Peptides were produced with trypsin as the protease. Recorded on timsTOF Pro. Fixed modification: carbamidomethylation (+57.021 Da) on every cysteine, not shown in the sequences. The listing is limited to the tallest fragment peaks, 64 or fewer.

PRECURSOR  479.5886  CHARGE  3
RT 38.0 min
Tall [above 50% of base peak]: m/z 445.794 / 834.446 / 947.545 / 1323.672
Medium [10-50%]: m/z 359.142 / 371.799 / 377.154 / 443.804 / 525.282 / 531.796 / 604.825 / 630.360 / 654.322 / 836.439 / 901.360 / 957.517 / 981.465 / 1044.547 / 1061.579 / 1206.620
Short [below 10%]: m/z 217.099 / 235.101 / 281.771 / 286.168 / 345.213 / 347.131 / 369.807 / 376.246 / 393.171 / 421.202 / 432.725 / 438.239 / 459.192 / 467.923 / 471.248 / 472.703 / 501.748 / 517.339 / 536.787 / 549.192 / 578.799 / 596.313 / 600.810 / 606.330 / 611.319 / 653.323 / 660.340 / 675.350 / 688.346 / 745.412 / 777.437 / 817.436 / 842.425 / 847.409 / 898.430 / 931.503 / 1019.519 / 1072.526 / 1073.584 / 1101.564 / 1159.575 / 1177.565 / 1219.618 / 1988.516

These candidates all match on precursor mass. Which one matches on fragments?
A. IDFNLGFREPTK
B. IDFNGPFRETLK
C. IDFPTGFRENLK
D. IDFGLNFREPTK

The answer is A, IDFNLGFREPTK. How many b and y ions does each candidate match? 9 for A, 5 for B, 4 for C and 7 for D.

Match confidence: 0.99
Explained peaks: {"345.21": "y3", "630.36": "y5", "777.44": "y6", "834.45": "y7", "947.55": "y8", "1061.58": "y9", "604.83": "y10²⁺", "1323.67": "y11", "660.34": "b6", "817.44": "y7-NH3", "1044.55": "y9-NH3", "596.31": "y10-NH3²⁺", "653.32": "y11-H2O²⁺"}